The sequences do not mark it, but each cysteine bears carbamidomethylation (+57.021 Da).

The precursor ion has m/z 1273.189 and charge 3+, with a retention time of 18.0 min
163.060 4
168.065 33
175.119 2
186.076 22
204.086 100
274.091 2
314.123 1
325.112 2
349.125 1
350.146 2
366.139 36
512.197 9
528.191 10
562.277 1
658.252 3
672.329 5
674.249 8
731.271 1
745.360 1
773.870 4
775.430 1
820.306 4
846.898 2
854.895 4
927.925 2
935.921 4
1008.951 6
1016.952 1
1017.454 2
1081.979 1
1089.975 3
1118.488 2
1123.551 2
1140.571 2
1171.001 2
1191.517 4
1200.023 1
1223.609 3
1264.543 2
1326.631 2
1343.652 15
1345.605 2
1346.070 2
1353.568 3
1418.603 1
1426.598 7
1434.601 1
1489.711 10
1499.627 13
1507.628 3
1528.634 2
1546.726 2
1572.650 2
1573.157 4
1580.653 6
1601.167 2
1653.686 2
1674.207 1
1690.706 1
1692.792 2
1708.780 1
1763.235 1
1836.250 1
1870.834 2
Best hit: NNHTASILDR plus an N-glycan near 2677 Da; its composition is open (0.90)
Peaks accounted for:
163.060 4 ?
168.065 33 HexNAc-2H2O
175.119 2 y1
186.076 22 HexNAc-H2O
204.086 100 HexNAc
274.091 2 ?
314.123 1 ?
325.112 2 ?
349.125 1 b3-NH3
350.146 2 ?
366.139 36 HexHexNAc
512.197 9 ?
528.191 10 Hex2HexNAc
562.277 1 ?
658.252 3 ?
672.329 5 Y1²⁺
674.249 8 ?
731.271 1 ?
745.360 1 ?
773.870 4 Y2²⁺
775.430 1 y7
820.306 4 ?
846.898 2 ?
854.895 4 Y3²⁺
927.925 2 ?
935.921 4 Y4²⁺
1008.951 6 ?
1016.952 1 Y5²⁺
1017.454 2 Y5²⁺ M+1
1081.979 1 ?
1089.975 3 ?
1118.488 2 ?
1123.551 2 ?
1140.571 2 Y0
1171.001 2 ?
1191.517 4 ?
1200.023 1 ?
1223.609 3 ?
1264.543 2 ?
1326.631 2 ?
1343.652 15 Y1
1345.605 2 ?
1346.070 2 ?
1353.568 3 ?
1418.603 1 ?
1426.598 7 ?
1434.601 1 ?
1489.711 10 ?
1499.627 13 ?
1507.628 3 ?
1528.634 2 ?
1546.726 2 Y2
1572.650 2 ?
1573.157 4 ?
1580.653 6 ?
1601.167 2 ?
1653.686 2 ?
1674.207 1 ?
1690.706 1 ?
1692.792 2 ?
1708.780 1 Y3
1763.235 1 ?
1836.250 1 ?
1870.834 2 Y4

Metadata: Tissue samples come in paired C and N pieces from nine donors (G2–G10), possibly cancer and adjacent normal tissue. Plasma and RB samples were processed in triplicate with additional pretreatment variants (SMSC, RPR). Proteolysis: trypsin. The fragmentation method was HCD.